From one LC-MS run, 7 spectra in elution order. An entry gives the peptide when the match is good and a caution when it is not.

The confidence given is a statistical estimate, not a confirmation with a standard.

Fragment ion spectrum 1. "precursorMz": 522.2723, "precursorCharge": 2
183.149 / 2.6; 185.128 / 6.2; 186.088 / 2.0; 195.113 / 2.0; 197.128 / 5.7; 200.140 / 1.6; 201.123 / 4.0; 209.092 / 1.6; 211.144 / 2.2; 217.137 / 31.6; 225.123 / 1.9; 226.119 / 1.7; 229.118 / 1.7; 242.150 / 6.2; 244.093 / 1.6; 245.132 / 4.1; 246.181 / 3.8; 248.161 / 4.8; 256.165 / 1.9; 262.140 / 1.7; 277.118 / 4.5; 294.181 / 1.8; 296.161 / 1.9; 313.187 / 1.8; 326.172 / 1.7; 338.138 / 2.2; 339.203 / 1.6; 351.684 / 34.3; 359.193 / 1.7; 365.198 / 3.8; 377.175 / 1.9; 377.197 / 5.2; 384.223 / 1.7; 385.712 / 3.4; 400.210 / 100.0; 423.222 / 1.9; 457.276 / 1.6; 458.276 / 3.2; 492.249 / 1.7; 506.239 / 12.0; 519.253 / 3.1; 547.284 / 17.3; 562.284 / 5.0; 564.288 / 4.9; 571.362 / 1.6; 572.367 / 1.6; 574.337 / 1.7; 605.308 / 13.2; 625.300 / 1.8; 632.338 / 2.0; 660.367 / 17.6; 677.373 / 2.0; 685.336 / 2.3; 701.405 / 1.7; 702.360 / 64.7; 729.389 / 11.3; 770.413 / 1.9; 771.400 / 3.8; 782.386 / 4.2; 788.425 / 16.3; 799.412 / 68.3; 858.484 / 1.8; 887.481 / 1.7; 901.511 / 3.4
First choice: IMPPVEAMR (99%)
Mods: none
Elemental formula: C45H78N12O12S2
Precursor error: -0.3 ppm
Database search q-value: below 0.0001
Source protein: Isocitrate dehydrogenase [NADP] (icd, Q8KFH5)
Species: Chlorobaculum tepidum
Precursor neutral mass: 1042.530 Da
Ion assignments:
mz,ion
377.197,y3
506.239,y4
605.308,y5
702.360,y6
351.684,y6 2+
799.412,y7
400.210,y7 2+
245.132,b2
685.336,y6-NH3
782.386,y7-NH3
217.137,a2
195.113,int. PP
197.128,int. PV
201.123,int. VE-CO
229.118,int. VE
294.181,int. PPV
326.172,int. PVE
423.222,int. PPVE
625.300,int. PPVEAM

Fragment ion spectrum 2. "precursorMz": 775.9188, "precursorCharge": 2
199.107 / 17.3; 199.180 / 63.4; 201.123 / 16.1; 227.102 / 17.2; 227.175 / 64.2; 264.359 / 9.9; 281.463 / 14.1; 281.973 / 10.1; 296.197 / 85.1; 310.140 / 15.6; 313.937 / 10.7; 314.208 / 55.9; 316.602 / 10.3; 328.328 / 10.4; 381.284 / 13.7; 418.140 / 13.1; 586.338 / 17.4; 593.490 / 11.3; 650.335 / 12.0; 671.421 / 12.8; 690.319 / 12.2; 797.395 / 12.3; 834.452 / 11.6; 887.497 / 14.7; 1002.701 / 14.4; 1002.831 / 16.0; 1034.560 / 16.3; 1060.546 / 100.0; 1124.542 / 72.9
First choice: LLSIPETFGWM[Oxidation]LK (90%)
Mods: oxidation on M11
Elemental formula: C74H115N15O19S
Precursor error: +1.0 ppm
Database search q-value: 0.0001
Source protein: arsenite-transporting ATPase (CT0116, Q8KG52)
Species: Chlorobaculum tepidum
Precursor neutral mass: 1549.823 Da
Ion assignments:
mz,ion
650.335,y5
797.395,y6
1124.542,y9
227.175,b2
314.208,b3
586.338,y5-CH4SO
834.452,y7-CH4SO
1060.546,y9-CH4SO
296.197,b3-H2O
199.180,a2
199.107,int. PE-CO
201.123,int. LS
227.102,int. PE

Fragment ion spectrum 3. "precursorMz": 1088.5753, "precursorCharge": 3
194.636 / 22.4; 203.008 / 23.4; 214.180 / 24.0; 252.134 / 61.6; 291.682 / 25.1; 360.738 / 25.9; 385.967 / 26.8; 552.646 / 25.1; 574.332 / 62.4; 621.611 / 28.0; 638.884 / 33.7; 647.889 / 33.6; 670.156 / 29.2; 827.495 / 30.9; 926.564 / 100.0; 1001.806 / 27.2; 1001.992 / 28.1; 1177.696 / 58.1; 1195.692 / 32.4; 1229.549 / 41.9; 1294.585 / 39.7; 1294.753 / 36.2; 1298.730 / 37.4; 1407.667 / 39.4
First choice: KVAVTTNIVPATVLVASQLETEM[Oxidation]YDGQTLR (60%)
Precursor neutral mass: 3262.704 Da
Ion assignments:
mz,ion
574.332,y5
1229.549,y10
827.495,b8
926.564,b9
1195.692,b12
1294.753,b13
647.889,b13 2+
1294.585,y11-CH4SO
1407.667,y12-CH4SO
291.682,b6-H2O 2+
1177.696,b12-H2O
638.884,b13-H2O 2+

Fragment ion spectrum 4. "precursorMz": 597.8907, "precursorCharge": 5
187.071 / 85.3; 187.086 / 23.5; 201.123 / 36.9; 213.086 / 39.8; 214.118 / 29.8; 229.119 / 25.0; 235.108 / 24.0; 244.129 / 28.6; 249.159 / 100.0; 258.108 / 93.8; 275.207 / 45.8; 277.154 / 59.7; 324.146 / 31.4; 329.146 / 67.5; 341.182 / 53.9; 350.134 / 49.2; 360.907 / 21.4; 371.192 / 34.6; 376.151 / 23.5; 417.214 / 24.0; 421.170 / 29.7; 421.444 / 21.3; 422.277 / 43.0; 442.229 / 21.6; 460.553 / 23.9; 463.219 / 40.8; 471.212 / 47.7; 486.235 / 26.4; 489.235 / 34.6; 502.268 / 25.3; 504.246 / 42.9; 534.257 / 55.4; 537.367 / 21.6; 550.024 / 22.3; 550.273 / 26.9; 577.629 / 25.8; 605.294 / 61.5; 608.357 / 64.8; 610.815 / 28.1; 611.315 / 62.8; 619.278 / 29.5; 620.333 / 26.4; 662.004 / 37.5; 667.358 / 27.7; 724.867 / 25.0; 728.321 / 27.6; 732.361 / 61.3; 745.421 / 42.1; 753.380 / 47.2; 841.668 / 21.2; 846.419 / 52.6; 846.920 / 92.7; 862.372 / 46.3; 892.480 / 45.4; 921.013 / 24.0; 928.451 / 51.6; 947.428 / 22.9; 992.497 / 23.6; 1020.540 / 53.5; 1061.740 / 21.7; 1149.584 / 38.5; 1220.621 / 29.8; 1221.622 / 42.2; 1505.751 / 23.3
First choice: LYADAAADPDKYWGDLAEQFHWFKK (99%)
Mods: none
Elemental formula: C142H193N33O39
Precursor error: +1.3 ppm
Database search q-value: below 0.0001
Source protein: Acetyl-coenzyme A synthetase (acsA, Q8KBY0)
Species: Chlorobaculum tepidum
Precursor neutral mass: 2984.417 Da
Ion assignments:
mz,ion
275.207,y2
422.277,y3
608.357,y4
745.421,y5
892.480,y6
1020.540,y7
1149.584,y8
1220.621,y9
610.815,y9 2+
667.358,y10 2+
724.867,y11 2+
1505.751,y12
753.380,y12 2+
846.419,y13 2+
732.361,y17 3+
277.154,b2
463.219,b4
534.257,b5
605.294,b6
502.268,y7-NH3 2+
249.159,a2
214.118,int. AAA
258.108,int. ADA
329.146,int. AEQ
341.182,int. PDK
350.134,int. YAD
421.170,int. YADA
442.229,int. LAEQ
471.212,int. FHW
504.246,int. PDKY
846.920,y13 2+ 13C
1221.622,y9 13C

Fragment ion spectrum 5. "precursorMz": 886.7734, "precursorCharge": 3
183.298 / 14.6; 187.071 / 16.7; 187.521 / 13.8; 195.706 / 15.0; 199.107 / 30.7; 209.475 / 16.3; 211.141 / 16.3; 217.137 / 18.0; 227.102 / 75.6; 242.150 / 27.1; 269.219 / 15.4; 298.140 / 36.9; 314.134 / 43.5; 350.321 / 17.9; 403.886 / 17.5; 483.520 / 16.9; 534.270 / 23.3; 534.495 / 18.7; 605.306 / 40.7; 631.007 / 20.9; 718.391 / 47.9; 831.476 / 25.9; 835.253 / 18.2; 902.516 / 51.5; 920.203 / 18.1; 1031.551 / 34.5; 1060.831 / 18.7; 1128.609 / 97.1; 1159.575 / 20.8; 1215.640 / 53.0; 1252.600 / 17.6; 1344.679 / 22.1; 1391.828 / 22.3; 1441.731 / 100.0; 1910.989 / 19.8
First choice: LQNEGYNVGELPESPEALLAMLDR (90%)
Mods: none
Elemental formula: C115H184N30O40S
Precursor error: -0.9 ppm
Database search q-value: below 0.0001
Source protein: magnesium chelatase (CT1955, H2VFJ5)
Species: Chlorobaculum tepidum
Precursor neutral mass: 2657.298 Da
Ion assignments:
mz,ion
534.270,y4
605.306,y5
718.391,y6
831.476,y7
902.516,y8
1031.551,y9
1128.609,y10
1215.640,y11
1344.679,y12
1441.731,y13
242.150,b2
187.071,int. EG
199.107,int. PE-CO
227.102,int. PE
298.140,int. PEA
314.134,int. PES

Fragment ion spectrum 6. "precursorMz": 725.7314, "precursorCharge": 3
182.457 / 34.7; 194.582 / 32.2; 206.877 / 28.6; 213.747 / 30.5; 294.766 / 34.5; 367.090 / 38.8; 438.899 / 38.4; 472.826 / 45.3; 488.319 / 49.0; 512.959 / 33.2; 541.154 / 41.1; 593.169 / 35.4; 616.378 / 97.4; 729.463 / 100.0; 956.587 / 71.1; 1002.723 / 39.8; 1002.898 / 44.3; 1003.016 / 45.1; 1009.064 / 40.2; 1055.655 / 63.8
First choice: GGSDAAYSNIAIVNLIQTVIR (90%)
Mods: none
Elemental formula: C95H159N27O31
Precursor error: +1.3 ppm
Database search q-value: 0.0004
Source protein: Gamma-glutamyl phosphate reductase (proA, Q8KCE9)
Species: Chlorobaculum tepidum
Precursor neutral mass: 2174.172 Da
Ion assignments:
mz,ion
488.319,y4
616.378,y5
729.463,y6
956.587,y8
1055.655,y9

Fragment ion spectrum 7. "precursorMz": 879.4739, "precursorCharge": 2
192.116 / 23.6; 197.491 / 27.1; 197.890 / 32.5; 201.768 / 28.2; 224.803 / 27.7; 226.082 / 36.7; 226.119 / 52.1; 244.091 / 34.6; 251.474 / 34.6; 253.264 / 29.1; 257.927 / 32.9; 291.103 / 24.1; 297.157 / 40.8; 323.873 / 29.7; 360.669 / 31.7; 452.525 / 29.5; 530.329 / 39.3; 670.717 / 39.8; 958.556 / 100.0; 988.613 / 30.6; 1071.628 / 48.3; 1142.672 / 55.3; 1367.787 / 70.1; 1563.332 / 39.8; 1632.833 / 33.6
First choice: ENFPQAISLLDELLR (90%)
Mods: none
Elemental formula: C79H128N20O25
Precursor error: -1.5 ppm
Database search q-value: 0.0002
Source protein: Peptidase, M16 family (CT1548, Q8KC77)
Species: Chlorobaculum tepidum
Precursor neutral mass: 1756.933 Da
Ion assignments:
mz,ion
530.329,y4
958.556,y8
1071.628,y9
1142.672,y10
1367.787,y12
244.091,b2
226.082,b2-H2O
297.157,int. PQA

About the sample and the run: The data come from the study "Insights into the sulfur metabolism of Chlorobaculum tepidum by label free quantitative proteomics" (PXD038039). The sample originates from Chlorobaculum tepidum TLS. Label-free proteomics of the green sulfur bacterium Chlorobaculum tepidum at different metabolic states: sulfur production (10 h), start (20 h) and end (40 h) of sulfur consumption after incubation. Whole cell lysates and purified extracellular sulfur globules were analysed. Sample details: material: whole cell lysate; time: 40 hours post incubation. Protease used: trypsin. Fragmentation type: HCD.